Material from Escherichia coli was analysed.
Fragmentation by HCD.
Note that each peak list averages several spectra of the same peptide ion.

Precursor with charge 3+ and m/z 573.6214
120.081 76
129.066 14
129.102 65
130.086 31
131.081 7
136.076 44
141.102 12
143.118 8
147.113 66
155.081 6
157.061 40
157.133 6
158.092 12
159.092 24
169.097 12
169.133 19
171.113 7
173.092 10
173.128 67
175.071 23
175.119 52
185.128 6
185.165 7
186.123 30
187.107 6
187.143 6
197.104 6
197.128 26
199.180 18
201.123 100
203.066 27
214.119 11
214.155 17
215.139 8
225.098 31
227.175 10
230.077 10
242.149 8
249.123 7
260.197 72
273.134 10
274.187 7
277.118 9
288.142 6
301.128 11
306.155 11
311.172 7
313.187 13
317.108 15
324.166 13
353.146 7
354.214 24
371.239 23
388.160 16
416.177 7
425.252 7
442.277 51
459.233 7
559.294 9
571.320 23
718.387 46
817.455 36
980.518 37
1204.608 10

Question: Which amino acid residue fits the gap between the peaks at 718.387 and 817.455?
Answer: gap=99.068; residue=valine (V); residue mass=99.068

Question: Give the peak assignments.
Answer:
| m/z | ion |
|---|---|
| 175.12 | y1 |
| 274.19 | y2 |
| 371.24 | y3 |
| 186.12 | y3²⁺ |
| 442.28 | y4 |
| 571.32 | y5 |
| 718.39 | y6 |
| 817.46 | y7 |
| 980.52 | y8 |
| 559.29 | y9²⁺ |
| 1204.61 | y10 |
| 203.07 | b2 |
| 317.11 | b3 |
| 416.18 | b4 |
| 158.09 | y1-NH3 |
| 354.21 | y3-NH3 |
| 425.25 | y4-NH3 |
| 175.07 | a2 |
| 306.16 | internal VSH-H2O |
| 313.19 | internal NVV |
| 324.17 | internal VSH |
| 388.16 | internal SHY |
| 120.08 | imm. F |
| 136.08 | imm. Y |

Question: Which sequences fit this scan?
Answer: SDNVVSHYVFEAPVR, very high

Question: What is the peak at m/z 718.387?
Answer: The m/z 718.387 peak is y6, meaning the last 6 residues (FEAPVR), charge 1+.

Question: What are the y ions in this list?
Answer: y1, y2, y3, y4, y5, y6, y7, y8, y9 and y10.